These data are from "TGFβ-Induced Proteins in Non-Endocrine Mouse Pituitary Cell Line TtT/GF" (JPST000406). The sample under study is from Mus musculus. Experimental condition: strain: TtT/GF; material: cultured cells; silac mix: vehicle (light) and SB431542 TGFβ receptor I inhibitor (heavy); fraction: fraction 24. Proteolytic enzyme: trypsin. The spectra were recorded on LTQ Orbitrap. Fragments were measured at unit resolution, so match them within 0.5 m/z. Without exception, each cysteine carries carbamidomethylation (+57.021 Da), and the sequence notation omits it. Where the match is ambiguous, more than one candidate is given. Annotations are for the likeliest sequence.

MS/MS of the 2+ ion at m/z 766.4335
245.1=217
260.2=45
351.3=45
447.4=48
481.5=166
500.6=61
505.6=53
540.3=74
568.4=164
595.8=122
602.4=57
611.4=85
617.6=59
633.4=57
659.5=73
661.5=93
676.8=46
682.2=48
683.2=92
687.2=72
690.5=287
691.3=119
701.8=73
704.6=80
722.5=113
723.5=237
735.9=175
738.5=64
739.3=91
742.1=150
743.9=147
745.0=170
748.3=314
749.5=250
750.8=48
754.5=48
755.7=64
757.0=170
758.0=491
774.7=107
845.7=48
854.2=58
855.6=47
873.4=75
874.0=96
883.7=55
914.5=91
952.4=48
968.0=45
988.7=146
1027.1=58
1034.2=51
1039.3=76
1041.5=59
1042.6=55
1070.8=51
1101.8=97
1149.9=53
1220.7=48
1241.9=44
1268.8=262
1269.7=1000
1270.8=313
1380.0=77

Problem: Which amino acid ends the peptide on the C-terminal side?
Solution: Lysine [K].

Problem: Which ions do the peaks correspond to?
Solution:
y5 661.5
y6 774.7
y8 988.7
y9 1101.8
y11 1269.7
b6 659.5
b10 1149.9
y4-17 481.5
y7-18 855.6
b2-18 245.1
b12^2 or y12-18^2 690.5
y11 13C 1270.8

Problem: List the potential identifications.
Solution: K[+6.0201]QPALDVLYDVMK[+6.0201]
Chance of being right: 0.99

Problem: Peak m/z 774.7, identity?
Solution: m/z 774.7 is assigned as y6, that is, the last 6 residues (LYDVMK), charge 1+.